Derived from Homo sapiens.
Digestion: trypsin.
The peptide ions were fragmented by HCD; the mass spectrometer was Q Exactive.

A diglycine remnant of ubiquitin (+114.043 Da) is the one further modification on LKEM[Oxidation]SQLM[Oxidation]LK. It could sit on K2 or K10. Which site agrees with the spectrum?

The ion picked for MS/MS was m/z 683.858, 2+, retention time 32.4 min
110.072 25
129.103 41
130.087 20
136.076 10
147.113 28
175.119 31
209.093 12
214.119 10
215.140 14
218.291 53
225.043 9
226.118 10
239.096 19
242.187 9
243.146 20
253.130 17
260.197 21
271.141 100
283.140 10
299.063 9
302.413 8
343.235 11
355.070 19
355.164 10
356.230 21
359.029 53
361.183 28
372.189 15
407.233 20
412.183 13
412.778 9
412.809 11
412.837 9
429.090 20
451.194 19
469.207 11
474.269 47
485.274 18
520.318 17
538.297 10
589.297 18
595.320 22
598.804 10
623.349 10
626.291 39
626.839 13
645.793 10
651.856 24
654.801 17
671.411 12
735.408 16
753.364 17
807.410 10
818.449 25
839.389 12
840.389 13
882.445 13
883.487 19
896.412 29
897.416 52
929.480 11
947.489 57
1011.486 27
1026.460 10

The modification sits at K2, so the peptide is LK[GG]EM[Oxidation]SQLM[Oxidation]LK. The site that agrees with y(1)+ at 147.113, b(2)+ at 356.230 and y(8)+ at 1011.486 is K2 and not K10.

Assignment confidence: almost certain
Assignments: 129.103 y(1)-H2O+; 130.087 y(1)-NH3+; 147.113 y(1)+; 242.187 y(2)-H2O+; 260.197 y(2)+; 343.235 y(3)-CH4SO+; 356.230 b(2)+; 407.233 y(3)+; 485.274 b(3)+; 520.318 y(4)+; 651.856 p-CH4SO++; 671.411 y(6)-CH4SO+; 735.408 y(6)+; 818.449 y(7)-CH4SO+; 882.445 y(7)+; 947.489 y(8)-CH4SO+; 1011.486 y(8)+